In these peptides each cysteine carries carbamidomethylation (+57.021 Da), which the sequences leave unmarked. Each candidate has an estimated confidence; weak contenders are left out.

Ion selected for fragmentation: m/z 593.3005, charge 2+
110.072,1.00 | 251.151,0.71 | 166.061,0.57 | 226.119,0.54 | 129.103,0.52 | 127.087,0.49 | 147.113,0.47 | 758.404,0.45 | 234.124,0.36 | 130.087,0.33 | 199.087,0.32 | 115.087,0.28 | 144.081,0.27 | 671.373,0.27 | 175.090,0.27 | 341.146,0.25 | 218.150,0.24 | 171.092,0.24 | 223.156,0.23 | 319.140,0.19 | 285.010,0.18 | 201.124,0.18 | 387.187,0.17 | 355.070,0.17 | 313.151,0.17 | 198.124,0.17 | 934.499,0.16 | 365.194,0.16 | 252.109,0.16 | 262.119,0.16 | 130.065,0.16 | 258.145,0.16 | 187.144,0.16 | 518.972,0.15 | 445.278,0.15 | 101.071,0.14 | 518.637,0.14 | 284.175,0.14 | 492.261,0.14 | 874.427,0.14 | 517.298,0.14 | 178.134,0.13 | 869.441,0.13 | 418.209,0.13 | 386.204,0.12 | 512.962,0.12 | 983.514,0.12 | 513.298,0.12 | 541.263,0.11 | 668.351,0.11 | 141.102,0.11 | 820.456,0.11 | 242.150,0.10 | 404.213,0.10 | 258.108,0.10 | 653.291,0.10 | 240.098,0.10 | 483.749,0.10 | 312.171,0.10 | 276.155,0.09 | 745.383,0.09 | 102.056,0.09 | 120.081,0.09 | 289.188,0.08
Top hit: AMPQSPENIAK, confident
Molecular formula: C50H84N14O17S; Theoretical neutral mass: 1184.5860 Da; Protein's organism: Mus musculus; Observed mass: 1184.586 Da; Residues whose order the peaks leave open: A1-M2, P3-Q4, P6-E7, N8-I9
Annotated peaks: 101.071 = imm Q | 102.056 = imm E | 129.103 = y1-H2O | 130.087 = y1-NH3 | 147.113 = y1 | 175.090 = a2 | 201.124 = y2-NH3 | 218.150 = y2 | 313.151 = internal PQS | 341.146 = internal PEN | 445.278 = y4 | 483.749 = y9-NH3 2+ | 492.261 = y9 2+ | 653.291 = internal PQSPEN | 671.373 = y6 | 758.404 = y7 | 869.441 = y8-NH3 | 983.514 = y9
Probable second peptide in the scan: IHNFGVIQEK/2 at m/z 592.83, with 251.151 = b2 | 276.155 = y2 | 365.194 = b3 | 404.213 = y3 | 517.298 = y4 | 668.351 = b6 | 820.456 = y7 | 934.499 = y8

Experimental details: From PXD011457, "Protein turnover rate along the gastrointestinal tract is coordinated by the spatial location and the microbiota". Sample origin: Mus musculus. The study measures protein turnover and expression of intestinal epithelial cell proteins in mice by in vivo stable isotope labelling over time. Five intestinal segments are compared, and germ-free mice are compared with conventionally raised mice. The sample: fraction: SAX fraction pH 11. Proteolytic enzyme: trypsin. Peptides were fragmented with HCD.